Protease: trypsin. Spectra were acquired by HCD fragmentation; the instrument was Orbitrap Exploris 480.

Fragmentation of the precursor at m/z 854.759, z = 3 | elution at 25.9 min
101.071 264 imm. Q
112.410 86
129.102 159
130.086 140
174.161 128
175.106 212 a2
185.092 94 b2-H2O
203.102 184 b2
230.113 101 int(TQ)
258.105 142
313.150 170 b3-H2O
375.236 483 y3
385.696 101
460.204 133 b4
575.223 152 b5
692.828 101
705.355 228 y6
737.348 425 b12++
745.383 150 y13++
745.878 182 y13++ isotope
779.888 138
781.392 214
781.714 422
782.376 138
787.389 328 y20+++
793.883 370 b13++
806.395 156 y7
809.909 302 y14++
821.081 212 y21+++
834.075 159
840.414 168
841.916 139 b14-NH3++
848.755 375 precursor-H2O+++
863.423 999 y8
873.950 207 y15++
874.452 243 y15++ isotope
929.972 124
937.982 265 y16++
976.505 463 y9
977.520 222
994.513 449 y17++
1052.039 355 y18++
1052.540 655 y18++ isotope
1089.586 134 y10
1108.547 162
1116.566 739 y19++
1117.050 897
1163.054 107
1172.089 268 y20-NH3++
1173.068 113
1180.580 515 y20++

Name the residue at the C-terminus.
R = arginine.

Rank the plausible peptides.
TTQEDLQKERDEILGTTNDSLR
Certainty: 99%
Next best: none close